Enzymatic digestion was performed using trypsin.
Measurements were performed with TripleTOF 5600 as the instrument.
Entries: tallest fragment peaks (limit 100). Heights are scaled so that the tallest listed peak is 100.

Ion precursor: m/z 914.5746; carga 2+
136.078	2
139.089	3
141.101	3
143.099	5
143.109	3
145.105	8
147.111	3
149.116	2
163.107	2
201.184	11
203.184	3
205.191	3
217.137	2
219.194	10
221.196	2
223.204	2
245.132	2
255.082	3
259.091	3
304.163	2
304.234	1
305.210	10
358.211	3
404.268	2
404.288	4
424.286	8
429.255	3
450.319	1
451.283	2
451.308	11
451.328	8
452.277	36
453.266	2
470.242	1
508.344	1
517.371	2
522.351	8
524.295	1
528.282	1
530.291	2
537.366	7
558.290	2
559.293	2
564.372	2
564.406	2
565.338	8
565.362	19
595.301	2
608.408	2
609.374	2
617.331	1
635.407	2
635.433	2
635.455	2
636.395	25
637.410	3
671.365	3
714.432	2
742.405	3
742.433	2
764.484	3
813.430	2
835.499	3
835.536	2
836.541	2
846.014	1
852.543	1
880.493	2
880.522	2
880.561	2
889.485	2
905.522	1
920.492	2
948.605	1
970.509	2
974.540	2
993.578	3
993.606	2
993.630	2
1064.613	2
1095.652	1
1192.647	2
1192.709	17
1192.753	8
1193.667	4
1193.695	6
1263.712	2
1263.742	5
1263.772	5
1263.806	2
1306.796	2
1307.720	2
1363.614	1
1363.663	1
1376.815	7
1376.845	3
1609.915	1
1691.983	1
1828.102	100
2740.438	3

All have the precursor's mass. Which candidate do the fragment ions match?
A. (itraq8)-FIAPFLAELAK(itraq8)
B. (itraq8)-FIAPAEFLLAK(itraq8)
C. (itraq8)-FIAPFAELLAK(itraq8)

(A)
In terms of matched b and y ions, the counts are 15 for A, 11 for B and 13 for C.

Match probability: 99%
Interpreted peaks: 305.210 (tag ion); 358.211 (int(PFL)); 424.286 (a_1+); 452.277 (b_1+); 522.351 (y_2+); 537.366 (a_2+); 558.290 (int(PFLAE)); 565.362 (b_2+); 608.408 (a_3+); 635.433 (y_3+); 636.395 (b_3+); 764.484 (y_4+); 880.522 (b_5+); 948.605 (y_6+); 993.606 (b_6+); 1095.652 (y_7+); 1192.709 (y_8+); 1193.695 (b_8+); 1263.772 (y_9+); 1306.796 (b_9+); 1376.845 (y_10+)